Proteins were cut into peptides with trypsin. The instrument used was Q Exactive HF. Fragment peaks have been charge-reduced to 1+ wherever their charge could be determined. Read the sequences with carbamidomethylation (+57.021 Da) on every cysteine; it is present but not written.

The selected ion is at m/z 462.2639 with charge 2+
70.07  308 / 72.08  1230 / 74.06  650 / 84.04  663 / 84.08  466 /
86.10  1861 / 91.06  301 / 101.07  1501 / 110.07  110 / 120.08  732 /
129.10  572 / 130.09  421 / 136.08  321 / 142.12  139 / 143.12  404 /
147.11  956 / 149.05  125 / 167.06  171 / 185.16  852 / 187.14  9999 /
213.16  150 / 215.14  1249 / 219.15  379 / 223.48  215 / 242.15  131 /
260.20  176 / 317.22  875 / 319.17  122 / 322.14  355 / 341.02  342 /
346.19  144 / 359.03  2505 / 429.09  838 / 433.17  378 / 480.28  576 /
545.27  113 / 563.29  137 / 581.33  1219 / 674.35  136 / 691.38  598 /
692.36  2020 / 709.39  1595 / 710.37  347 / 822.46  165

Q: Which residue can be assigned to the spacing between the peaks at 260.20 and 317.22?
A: Taking the difference yields 57.02, in agreement with glycine (G), residue mass 57.02.

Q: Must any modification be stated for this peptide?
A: None.

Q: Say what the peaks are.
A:
147.11,y1
260.20,y2
317.22,y3
480.28,y4
581.33,y5
709.39,y6
822.46,y7
215.14,b2
129.10,y1-H2O
130.09,y1-NH3
691.38,y6-H2O
692.36,y6-NH3
346.19,y6-H2O++
74.06,a1
187.14,a2
242.15,int. LQ
322.14,int. TYG
84.04,immonium Q-NH3
84.08,immonium K-NH3
86.10,immonium L/I
101.07,immonium Q
136.08,immonium Y

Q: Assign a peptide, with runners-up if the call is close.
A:
1. TLQTYGLK | 0.99

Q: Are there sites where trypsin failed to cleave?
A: Missed cleavages: none.

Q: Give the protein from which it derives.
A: Peptidase M24 domain-containing protein (BJF96_g1723, A0AA44WSH2), residues 264 to 271; the same sequence is also encoded elsewhere (other genes: 1).

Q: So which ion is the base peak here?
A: At m/z 187.14 the ion is a2, which denotes the first 2 residues (TL), charge 1+, minus CO.